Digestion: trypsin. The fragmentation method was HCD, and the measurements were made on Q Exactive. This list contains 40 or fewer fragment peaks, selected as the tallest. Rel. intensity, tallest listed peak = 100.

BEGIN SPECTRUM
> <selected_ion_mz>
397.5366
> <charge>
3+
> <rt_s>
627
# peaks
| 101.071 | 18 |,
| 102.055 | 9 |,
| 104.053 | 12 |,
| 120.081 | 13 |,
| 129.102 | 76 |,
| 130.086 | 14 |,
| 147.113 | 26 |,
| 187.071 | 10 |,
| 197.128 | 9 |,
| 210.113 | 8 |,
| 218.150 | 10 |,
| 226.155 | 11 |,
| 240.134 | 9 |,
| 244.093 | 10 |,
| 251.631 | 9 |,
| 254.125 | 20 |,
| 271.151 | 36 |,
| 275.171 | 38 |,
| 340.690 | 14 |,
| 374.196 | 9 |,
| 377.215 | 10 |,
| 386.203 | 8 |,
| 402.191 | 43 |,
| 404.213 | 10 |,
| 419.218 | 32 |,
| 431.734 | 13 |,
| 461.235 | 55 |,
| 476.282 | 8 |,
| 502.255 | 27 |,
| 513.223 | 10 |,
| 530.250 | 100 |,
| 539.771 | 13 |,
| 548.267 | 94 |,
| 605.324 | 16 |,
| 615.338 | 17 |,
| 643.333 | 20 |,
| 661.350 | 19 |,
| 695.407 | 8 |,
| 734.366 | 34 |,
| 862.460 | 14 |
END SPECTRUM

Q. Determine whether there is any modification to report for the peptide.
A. No, there is none to report.

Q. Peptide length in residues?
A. Residues: 11.

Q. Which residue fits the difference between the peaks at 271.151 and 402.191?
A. Gap: 131.040 | Match: methionine (M) | Residue mass: 131.040

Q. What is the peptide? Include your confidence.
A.
1. NRMQLSGEGAK (almost certain)

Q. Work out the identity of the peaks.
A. 101.07 (immonium Q), 102.06 (immonium E), 104.05 (immonium M), 129.10 (y1-18), 130.09 (y1-17), 147.11 (y1), 187.07 (int GE), 218.15 (y2), 244.09 (int GEG), 254.13 (b2-17), 271.15 (b2), 275.17 (y3), 374.20 (a3), 386.20 (y4-18), 402.19 (b3), 404.21 (y4), 461.24 (y5), 502.26 (a4), 513.22 (b4-17), 530.25 (b4), 548.27 (y6), 615.34 (a5), 643.33 (b5), 661.35 (y7)
Likely interfering peptide: ISEKEEVTTR (3+, m/z 397.88): 377.22 (y3), 476.28 (y4), 605.32 (y5), 734.37 (y6), 862.46 (y7)